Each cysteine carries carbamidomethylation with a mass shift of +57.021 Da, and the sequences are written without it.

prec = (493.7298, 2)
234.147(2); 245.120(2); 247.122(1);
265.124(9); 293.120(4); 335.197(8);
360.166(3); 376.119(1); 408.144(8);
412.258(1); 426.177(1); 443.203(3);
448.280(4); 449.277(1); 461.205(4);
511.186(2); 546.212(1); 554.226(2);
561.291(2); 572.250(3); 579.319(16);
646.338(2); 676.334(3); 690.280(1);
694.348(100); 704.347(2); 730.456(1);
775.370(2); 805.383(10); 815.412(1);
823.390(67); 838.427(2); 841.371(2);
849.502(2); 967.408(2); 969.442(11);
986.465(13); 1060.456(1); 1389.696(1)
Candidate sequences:
- YEDMLTSK - very strong
Explained intensity: 77%
Precursor neutral mass: 985.445 Da
Residues the ladder does not order: S7-K8
Fragment ions:
234.147(2) = y2; 245.120(2) = unknown; 247.122(1) = unknown;
265.124(9) = a2; 293.120(4) = b2; 335.197(8) = y3;
360.166(3) = unknown; 376.119(1) = internal EDM; 408.144(8) = b3;
412.258(1) = unknown; 426.177(1) = unknown; 443.203(3) = unknown;
448.280(4) = y4; 449.277(1) = unknown; 461.205(4) = unknown;
511.186(2) = unknown; 546.212(1) = unknown; 554.226(2) = unknown;
561.291(2) = unknown; 572.250(3) = unknown; 579.319(16) = y5;
646.338(2) = unknown; 676.334(3) = y6-H2O; 690.280(1) = unknown;
694.348(100) = y6; 704.347(2) = unknown; 730.456(1) = unknown;
775.370(2) = unknown; 805.383(10) = y7-H2O; 815.412(1) = unknown;
823.390(67) = y7; 838.427(2) = unknown; 841.371(2) = unknown;
849.502(2) = unknown; 967.408(2) = unknown; 969.442(11) = unknown;
986.465(13) = unknown; 1060.456(1) = unknown; 1389.696(1) = unknown

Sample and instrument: The sample material stems from Phytophthora nicotianae. The peptides result from digestion with trypsin. Which instrument? timsTOF Pro.